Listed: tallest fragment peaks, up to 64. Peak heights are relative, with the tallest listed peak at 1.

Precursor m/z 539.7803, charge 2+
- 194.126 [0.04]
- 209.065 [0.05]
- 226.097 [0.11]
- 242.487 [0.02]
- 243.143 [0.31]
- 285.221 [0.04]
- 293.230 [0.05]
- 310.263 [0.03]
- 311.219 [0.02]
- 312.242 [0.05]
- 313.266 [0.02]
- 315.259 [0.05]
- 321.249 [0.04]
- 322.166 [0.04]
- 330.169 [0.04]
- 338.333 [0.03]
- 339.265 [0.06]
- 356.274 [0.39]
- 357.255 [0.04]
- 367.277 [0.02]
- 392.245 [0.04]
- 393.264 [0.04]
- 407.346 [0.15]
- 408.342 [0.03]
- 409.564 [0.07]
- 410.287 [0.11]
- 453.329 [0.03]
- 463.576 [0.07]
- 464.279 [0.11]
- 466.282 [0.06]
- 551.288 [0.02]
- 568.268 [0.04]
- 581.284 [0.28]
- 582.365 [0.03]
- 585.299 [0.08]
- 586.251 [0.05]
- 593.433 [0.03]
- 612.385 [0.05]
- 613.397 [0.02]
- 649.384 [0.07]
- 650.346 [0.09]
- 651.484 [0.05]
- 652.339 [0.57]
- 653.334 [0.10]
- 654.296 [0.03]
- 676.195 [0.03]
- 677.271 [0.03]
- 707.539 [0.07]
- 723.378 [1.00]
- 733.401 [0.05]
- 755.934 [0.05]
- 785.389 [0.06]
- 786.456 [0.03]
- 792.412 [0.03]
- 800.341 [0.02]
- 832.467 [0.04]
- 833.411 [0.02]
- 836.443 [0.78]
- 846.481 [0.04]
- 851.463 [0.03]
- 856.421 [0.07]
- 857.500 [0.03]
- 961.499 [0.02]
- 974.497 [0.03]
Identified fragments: 723.378: y7, 836.443: y8, 652.339: y6, 581.284: y5, 653.334: y6 iso1, 585.299: b6, 568.268: b6-NH3, 654.296: b7-H2O
Sequence: NQLAASSPYK
Est. probability: 95%
PTMs: none
Molecular formula: C47H75N13O16
Precursor error: +0.5 ppm
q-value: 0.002
From protein: Succinate-semialdehyde dehydrogenase (NADP+) (gabD, Q6MLS9)
Taxon: Bdellovibrio bacteriovorus
Stretches of unproven order: N1-Q2, S7-K10

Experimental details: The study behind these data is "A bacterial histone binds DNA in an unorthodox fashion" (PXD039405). The study tests whether the histone-fold protein Bd0055 is an abundant chromatin component in the predatory bacterium Bdellovibrio bacteriovorus. Label-free proteomics was done on whole cell extracts of attack-phase cells and on sucrose-gradient fractions (soluble top fraction versus nucleoid fraction) to measure protein abundance and nucleoid enrichment. This deposit holds whole cell extract runs and top-fraction runs, each in duplicate. Sample details: organism: Bdellovibrio bacteriovorus; material: cells; extract: sucrose gradient top fraction (soluble cytosolic proteins); method: LTQ Orbitrap Velos, CID, 120 min stepped gradient. The digesting enzyme was trypsin. Precursor fragmentation: CID.